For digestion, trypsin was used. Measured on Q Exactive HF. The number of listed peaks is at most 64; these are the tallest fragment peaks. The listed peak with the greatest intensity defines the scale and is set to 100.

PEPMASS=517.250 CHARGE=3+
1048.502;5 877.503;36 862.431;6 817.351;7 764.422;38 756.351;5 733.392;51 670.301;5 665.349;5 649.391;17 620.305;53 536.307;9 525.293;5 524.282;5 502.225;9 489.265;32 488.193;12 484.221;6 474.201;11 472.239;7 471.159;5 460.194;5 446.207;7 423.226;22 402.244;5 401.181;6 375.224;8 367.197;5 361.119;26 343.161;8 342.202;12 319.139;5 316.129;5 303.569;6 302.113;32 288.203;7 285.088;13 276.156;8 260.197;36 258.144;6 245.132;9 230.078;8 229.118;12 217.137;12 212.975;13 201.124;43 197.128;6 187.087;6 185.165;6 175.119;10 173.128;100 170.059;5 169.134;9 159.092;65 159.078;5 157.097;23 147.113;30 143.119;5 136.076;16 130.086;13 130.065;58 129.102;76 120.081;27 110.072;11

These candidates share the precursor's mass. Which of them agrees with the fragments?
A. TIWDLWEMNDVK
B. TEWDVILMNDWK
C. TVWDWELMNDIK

C = TVWDWELMNDIK.

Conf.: 99%
Peak identities:
| m/z | ion |
|---|---|
| 129.102 | y_1-H2O |
| 130.086 | y_1-NH3 |
| 147.113 | y_1 |
| 159.092 | immonium W |
| 173.128 | a_2 |
| 201.124 | b_2 |
| 229.118 | DI internal |
| 230.078 | ND internal |
| 245.132 | y_4 2+ |
| 260.197 | y_2 |
| 302.113 | WD internal |
| 316.129 | WE internal |
| 343.161 | NDI internal |
| 361.119 | MND internal |
| 367.197 | y_6 2+ |
| 375.224 | y_3 |
| 401.181 | VWD internal |
| 472.239 | y_4-NH3 |
| 474.201 | LMND internal |
| 484.221 | b_4-H2O |
| 488.193 | WDW internal |
| 489.265 | y_4 |
| 502.225 | b_4 |
| 620.305 | y_5 |
| 670.301 | b_5-H2O |
| 733.392 | y_6 |
| 817.351 | b_6 |
| 862.431 | y_7 |
| 1048.502 | y_8 |